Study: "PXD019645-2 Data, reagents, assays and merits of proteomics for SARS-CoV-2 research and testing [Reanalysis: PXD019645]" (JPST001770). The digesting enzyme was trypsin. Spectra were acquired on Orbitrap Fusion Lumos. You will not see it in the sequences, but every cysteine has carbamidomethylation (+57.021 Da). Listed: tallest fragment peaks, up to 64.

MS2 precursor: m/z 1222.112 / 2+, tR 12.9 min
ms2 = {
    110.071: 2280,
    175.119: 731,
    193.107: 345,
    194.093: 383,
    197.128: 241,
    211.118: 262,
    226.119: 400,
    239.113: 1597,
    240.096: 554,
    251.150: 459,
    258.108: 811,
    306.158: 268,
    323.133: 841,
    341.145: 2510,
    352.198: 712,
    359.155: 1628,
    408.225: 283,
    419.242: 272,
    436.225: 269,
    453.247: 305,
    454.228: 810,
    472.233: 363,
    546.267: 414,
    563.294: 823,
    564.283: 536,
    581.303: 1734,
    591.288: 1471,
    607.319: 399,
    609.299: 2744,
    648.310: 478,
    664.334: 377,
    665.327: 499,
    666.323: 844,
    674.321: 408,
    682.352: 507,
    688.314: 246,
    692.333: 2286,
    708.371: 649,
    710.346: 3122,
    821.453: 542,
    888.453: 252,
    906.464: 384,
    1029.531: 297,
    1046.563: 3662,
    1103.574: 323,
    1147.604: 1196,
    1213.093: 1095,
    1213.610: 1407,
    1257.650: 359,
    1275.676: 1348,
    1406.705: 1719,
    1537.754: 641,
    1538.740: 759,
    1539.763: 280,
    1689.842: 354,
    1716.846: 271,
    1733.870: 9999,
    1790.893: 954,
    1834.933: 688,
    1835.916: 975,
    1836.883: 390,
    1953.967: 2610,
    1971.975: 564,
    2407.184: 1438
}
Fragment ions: 175.119 = y(1) +R, 306.158 = y(2) +M, 419.242 = y(3) +I, 607.319 = y(5) +ST, 708.371 = y(6) +T, 821.453 = y(7) +L, 1046.563 = y(9) +PQ, 1147.604 = y(10) +T, 1275.676 = y(11) +Q, 1406.705 = y(12) +M, 1537.754 = y(13) +M, 1733.870 = y(15) +PV, 1834.933 = y(16) +T, 1971.975 = y(17) +H, 258.108 = b(2) +EQ, 359.155 = b(3) +T, 472.233 = b(4) +L, 609.299 = b(5) +H, 710.346 = b(6) +T, 906.464 = b(8) +PV, 1836.883 = b(16), 1029.531 = y(9)-NH3, 1257.650 = y(11)-H2O, 1716.846 = y(15)-NH3, 1953.967 = y(17)-H2O, 240.096 = b(2)-H2O, 341.145 = b(3)-H2O, 454.228 = b(4)-H2O, 591.288 = b(5)-H2O, 692.333 = b(6)-H2O, 888.453 = b(8)-H2O, 581.303 = a(5), 682.352 = a(6), 1213.093 = p-H2O++, 1213.610 = p-NH3++, 197.128 = int PV, 211.118 = int HT-CO, 226.119 = int PQ, 239.113 = int HT, 251.150 = int LH, 352.198 = int TLH, 453.247 = int TLHT, 688.314 = int PVMMQT, 110.071 = imm(H)
Peptide matches: {"EQTLHTPVMMQTPQLTSTIMR": 0.99}
Theoretical neutral mass: 2442.2069 Da
Explained intensity: 83%
Cleavages seen: 16 of 20
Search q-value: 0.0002
Precursor neutral mass: 2442.209 Da